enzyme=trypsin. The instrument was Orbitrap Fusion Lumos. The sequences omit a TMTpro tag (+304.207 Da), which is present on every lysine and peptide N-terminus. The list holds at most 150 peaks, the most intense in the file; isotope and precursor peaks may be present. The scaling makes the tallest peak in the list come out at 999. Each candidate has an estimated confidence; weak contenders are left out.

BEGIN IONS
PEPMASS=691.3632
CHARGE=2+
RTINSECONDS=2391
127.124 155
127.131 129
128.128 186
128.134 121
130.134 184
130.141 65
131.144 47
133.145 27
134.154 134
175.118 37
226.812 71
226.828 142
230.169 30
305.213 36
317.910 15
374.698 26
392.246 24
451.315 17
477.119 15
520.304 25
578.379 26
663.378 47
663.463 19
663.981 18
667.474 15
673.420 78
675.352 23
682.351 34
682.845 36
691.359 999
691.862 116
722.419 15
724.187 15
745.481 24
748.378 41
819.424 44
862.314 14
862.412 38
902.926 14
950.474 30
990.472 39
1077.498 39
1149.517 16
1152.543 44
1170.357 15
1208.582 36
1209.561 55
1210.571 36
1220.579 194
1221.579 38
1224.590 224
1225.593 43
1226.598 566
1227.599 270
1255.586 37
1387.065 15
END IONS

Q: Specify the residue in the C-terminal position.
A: Arginine, symbol R.

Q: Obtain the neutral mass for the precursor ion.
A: Neutral mass: 1380.712 Da; formula: (m/z − 1.00728) × 2.

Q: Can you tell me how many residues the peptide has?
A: Number of residues: 11.

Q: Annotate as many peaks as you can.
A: 175.118 is y1 +R | 374.698 is y8 2+ | 862.412 is y9 +N | 990.472 is y10 +Q | 392.246 is b1 +S | 520.304 is b2 +Q | 748.378 is b5 +NGG | 819.424 is b6 +A | 950.474 is b7 +M | 682.351 is parent-H2O 2+ | 682.845 is parent-NH3 2+ | 691.359 is parent 2+ | 305.213 is cleaved tag | 127.124 is reporter ion | 127.131 is reporter ion | 128.128 is reporter ion | 128.134 is reporter ion | 130.134 is reporter ion | 130.141 is reporter ion | 131.144 is reporter ion | 133.145 is reporter ion | 134.154 is reporter ion | 691.862 is parent 2+ 13C

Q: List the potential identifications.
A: SQNGGAMSLGR
Assignment confidence: 0.99

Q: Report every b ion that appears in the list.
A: b1, b2, b5, b6 and b7.

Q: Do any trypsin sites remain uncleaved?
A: None.